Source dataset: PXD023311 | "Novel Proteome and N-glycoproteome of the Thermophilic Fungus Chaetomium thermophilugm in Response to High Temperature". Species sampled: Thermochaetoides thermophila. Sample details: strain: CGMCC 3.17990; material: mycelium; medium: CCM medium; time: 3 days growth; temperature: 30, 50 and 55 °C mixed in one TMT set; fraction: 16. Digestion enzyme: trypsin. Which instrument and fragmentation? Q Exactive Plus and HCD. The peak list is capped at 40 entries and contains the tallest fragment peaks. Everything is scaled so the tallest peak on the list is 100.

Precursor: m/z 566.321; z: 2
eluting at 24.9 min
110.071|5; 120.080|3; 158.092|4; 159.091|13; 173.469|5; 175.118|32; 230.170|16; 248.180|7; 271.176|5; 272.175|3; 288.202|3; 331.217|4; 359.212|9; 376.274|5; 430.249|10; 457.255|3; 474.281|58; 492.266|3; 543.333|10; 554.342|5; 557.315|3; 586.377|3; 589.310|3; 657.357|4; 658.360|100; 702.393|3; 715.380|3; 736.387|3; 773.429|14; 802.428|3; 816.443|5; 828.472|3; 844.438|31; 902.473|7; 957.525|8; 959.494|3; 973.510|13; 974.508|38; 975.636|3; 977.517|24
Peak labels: 175.12 is y(1); 288.20 is y(2); 474.28 is y(3); 589.31 is y(4); 702.39 is y(5); 773.43 is y(6); 359.21 is b(1); 430.25 is b(2); 543.33 is b(3); 658.36 is b(4); 844.44 is b(5); 957.53 is b(6); 158.09 is y(1)-NH3; 271.18 is y(2)-NH3; 457.26 is y(3)-NH3; 331.22 is a(1); 816.44 is a(5); 557.32 is precursor-H2O++; 159.09 is Imm-W; 230.17 is whole tag
Potential peptides: {"[TMT6plex]-EAIDWIR": 0.99}
Elemental formula: C49[13C]4H83N12[15N]O14 | Share of listed intensity explained: 70% | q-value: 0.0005 | Protein match: Putative ADP-ribosylation factor (CTHT_0027500, G0S756) | Protein's organism: Chaetomium thermophilum | Measured neutral mass: 1130.627 Da